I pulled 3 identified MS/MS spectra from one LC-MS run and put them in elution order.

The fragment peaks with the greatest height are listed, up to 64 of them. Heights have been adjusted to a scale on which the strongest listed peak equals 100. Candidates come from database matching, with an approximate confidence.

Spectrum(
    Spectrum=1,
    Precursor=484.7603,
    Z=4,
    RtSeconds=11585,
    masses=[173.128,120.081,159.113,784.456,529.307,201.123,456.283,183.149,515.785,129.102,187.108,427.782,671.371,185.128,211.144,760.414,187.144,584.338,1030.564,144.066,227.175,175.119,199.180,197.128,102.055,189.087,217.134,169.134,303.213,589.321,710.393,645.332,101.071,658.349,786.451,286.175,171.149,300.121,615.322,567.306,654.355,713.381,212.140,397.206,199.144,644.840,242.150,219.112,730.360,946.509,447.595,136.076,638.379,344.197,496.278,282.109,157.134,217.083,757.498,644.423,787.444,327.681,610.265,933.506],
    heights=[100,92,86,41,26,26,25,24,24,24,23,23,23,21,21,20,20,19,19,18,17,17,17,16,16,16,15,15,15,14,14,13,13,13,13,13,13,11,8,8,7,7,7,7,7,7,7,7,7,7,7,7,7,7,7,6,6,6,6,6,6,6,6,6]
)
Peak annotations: 101.071 Imm-Q; 102.055 Imm-E; 120.081 Imm-F; 173.128 a2; 175.119 y1; 201.123 b2; 303.213 y2; 344.197 y8^3; 515.785 y8^2; 529.307 y4; 589.321 y9^2; 644.840 y10-NH3^2; 658.349 y5; 760.414 y12^2; 786.451 y6; 933.506 y7; 1030.564 y8
Top candidate: SLDTTLQFPFKEPEKR (very high, 99%)
Protein match: Proto-oncogene vav (VAV1, P15498)
Protein's organism: Homo sapiens
Precursor neutral mass: 1935.012 Da

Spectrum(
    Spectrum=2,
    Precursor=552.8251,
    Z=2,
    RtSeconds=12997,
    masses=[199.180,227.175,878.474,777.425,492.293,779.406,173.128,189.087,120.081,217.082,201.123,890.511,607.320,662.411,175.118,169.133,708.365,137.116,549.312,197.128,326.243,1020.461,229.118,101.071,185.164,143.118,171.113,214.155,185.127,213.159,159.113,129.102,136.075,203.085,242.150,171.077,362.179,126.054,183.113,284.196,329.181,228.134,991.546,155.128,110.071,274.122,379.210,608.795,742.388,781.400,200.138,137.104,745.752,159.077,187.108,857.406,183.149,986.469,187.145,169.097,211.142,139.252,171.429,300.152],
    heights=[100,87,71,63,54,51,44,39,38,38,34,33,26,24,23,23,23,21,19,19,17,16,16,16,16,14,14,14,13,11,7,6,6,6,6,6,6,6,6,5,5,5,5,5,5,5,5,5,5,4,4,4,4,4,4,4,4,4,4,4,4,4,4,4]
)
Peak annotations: 120.081 Imm-F; 143.118 int(VA-CO); 171.113 int(VA); 175.118 y1; 185.164 int(LV-CO); 189.087 int(TN[Deamidated]-CO); 199.180 a2; 201.123 int(N[Deamidated]L-CO); 213.159 int(LV); 217.082 int(TN[Deamidated]); 227.175 b2; 229.118 int(N[Deamidated]L); 284.196 int(LVA); 326.243 b3; 362.179 y3-NH3; 379.210 y3; 492.293 y4; 607.320 y5; 708.365 y6; 779.406 y7; 878.474 y8; 991.546 y9
Top candidate: ILVATN[Deamidated]LFGR (very high, 99%)
Precursor neutral mass: 1103.636 Da

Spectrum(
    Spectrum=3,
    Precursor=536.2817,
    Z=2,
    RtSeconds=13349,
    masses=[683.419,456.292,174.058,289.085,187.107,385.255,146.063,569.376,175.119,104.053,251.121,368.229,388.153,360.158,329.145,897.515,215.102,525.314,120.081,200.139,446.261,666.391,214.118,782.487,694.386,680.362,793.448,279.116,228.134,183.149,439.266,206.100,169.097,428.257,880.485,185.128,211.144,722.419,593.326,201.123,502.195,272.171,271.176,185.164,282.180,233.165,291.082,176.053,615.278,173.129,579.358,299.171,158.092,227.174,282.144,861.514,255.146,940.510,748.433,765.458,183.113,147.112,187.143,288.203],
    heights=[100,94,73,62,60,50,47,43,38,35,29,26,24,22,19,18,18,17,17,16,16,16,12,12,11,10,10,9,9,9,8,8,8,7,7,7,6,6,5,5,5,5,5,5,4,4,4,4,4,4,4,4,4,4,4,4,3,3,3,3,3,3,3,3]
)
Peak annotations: 104.053 Imm-M; 158.092 y1-NH3; 169.097 int(AP); 175.119 y1; 183.149 int(PL-CO); 185.128 int(IA); 187.107 int(DV-CO); 200.139 int(NI-CO); 211.144 int(PL); 214.118 int(VN); 215.102 int(DV); 228.134 int(NI); 271.176 y2-NH3; 282.180 int(IAP); 288.203 y2; 299.171 int(NIA); 329.145 int(DVN); 368.229 y3-NH3; 385.255 y3; 439.266 y4-NH3; 456.292 y4; 569.376 y5; 666.391 y6-NH3; 683.419 y6; 765.458 y7-NH3; 782.487 y7; 880.485 y8-NH3; 897.515 y8
Top candidate: [Carbamyl]-MDVNIAPLR (high, 90%)
Protein match: PRA1 family protein 3 (ARL6IP5, O75915)
Protein's organism: Homo sapiens
Precursor neutral mass: 1070.549 Da

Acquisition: Source species: Homo sapiens. Peptides were produced with trypsin as the protease. How were the ions fragmented? By HCD.